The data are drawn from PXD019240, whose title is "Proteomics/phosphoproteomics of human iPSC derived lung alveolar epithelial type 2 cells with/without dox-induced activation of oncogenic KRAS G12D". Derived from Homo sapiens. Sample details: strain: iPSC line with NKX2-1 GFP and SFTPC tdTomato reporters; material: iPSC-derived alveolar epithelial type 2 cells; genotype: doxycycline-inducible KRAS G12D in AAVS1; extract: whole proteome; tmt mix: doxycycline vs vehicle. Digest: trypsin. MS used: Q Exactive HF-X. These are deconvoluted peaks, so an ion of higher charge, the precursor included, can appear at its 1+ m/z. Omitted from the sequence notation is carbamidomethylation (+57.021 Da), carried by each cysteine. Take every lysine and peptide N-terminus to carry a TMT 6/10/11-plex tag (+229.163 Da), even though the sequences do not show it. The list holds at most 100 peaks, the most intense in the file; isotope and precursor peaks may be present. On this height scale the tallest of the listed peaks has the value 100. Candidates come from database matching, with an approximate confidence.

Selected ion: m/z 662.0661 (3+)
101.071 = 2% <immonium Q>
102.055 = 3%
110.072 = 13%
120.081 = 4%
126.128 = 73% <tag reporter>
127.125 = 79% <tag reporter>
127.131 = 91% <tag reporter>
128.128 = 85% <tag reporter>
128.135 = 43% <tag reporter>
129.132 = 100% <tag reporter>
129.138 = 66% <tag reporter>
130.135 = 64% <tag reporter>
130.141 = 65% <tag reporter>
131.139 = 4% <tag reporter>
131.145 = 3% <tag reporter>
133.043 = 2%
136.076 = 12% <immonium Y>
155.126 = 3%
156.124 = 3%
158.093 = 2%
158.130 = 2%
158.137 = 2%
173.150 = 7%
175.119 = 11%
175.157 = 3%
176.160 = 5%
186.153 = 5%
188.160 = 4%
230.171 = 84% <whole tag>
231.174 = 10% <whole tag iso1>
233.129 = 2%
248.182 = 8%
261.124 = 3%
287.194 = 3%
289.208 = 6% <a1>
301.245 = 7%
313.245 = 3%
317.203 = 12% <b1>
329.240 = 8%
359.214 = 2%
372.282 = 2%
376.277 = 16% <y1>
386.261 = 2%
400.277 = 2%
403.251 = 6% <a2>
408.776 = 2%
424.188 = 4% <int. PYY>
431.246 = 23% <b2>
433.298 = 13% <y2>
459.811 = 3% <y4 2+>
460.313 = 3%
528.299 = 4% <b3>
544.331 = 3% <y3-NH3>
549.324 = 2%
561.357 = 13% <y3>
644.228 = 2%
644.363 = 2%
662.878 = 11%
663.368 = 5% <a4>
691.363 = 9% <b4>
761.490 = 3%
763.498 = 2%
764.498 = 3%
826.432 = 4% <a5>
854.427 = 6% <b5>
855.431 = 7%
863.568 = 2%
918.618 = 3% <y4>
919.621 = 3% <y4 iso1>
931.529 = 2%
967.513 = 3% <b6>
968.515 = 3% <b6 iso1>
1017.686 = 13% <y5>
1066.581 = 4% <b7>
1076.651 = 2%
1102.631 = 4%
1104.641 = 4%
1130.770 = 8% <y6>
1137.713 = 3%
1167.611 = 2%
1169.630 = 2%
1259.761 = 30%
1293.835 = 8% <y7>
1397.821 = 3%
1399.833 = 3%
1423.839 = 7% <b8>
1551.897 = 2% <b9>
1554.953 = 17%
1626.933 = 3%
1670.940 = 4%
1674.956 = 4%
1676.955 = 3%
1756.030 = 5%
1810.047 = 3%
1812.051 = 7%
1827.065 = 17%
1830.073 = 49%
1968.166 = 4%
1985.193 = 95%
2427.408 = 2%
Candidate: SNPYYIVKQGK, high
Modifications: only the fixed ones
Mass error: +0.1 ppm
Backbone bonds with an ion: 10 of 10
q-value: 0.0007
Order not fixed by the main ion series: none